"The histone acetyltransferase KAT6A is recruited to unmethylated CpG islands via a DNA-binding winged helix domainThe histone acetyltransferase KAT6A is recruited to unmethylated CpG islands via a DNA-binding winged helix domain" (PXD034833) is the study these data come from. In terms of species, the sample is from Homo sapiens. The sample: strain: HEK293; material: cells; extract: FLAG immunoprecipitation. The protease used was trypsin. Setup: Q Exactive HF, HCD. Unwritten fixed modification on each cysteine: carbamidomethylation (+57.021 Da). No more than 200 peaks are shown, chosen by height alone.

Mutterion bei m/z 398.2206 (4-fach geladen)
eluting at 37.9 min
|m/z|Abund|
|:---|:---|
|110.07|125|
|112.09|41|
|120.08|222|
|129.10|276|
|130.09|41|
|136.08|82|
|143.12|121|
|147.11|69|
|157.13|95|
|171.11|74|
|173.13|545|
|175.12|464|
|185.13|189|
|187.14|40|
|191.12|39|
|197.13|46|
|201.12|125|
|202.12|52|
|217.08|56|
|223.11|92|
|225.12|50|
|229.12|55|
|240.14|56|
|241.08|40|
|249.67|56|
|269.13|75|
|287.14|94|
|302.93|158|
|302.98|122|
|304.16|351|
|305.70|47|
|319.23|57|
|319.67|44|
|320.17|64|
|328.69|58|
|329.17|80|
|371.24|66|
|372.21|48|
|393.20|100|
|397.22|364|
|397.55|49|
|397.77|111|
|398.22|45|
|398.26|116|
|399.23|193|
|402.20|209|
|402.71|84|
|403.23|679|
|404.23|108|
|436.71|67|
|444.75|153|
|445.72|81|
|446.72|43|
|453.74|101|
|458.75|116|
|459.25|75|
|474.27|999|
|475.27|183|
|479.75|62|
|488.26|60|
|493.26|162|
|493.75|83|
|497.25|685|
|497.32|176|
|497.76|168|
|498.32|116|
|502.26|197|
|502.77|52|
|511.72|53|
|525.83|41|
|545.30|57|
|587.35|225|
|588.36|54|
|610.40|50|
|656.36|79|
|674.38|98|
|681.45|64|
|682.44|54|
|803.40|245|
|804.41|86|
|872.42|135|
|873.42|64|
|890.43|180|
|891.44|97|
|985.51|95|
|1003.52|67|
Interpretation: RKQSSSEISLAVER
Conf.: confident, 99%
Modifications: none
Precursor error: +0.0 ppm
Species: Homo sapiens
Order not fixed by the main ion series: R1-E7
Fragment annotation:
175.12,y1
304.16,y2
403.23,y3
202.12,y3^2
474.27,y4
587.35,y5
674.38,y6
803.40,b7
402.20,b7^2
458.75,b8^2
1003.52,b9
502.26,b9^2
287.14,y2-NH3
328.69,y6-H2O^2
393.20,b7-H2O^2
985.51,b9-H2O
493.26,b9-H2O^2
398.22,parent^4
143.12,internal AV-CO
157.13,internal LA-CO
171.11,internal AV
173.13,internal IS-CO
185.13,internal LA
201.12,internal IS
217.08,internal SE
229.12,internal VE
112.09,immonium R-NH3
402.71,b7^2 isotope
404.23,y3 isotope
459.25,b8^2 isotope
475.27,y4 isotope
493.75,b9-H2O^2 isotope
502.77,b9^2 isotope
588.36,y5 isotope
804.41,b7 isotope